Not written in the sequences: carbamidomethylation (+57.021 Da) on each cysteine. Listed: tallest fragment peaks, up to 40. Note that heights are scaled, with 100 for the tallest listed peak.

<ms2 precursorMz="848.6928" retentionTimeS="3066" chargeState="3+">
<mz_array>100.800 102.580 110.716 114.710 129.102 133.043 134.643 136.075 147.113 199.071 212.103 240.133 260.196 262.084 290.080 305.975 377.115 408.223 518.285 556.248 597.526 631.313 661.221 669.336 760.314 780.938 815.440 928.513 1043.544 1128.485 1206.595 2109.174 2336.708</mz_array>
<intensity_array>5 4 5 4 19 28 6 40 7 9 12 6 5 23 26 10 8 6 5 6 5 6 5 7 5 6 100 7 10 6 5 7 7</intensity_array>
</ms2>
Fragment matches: y1-18 129.102, a1 133.043, imm(Y) 136.075, y1 147.113, int PN 212.103, y2 260.196, a2 262.084, b2 290.080, b3 377.115, y7^2 408.223, int PNWSA 556.248, b12-17^2 661.221, int PNWSAL 669.336, y7 815.440, y8 928.513, y9 1043.544, y10 1206.595
Candidate: CESEEKEDGGGCYDIPNWSALK [90%]
Mods: only the fixed ones | Formula: C106H158N28O41S2 | Calculated monoisotopic mass: 2543.0581 Da | Mass error: -0.6 ppm | Share of listed intensity explained: 76% | Cleavages seen: 8 of 21 | From protein: Glycogen debranching enzyme (AGL, P35573) | Position in protein: 911-932 | Observed mass: 2543.057 Da

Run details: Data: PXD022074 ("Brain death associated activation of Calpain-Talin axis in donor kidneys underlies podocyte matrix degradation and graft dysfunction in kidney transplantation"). Origin (species): Homo sapiens. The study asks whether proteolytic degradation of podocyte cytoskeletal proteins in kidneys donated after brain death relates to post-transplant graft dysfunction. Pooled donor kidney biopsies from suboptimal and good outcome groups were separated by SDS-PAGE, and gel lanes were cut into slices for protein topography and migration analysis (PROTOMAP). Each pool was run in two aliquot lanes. The sample: run type: fraction series; material: kidney cortex biopsy, pooled; fraction: gel slice 06. Enzymatic digestion was performed using trypsin. Acquisition was done on Q Exactive HF.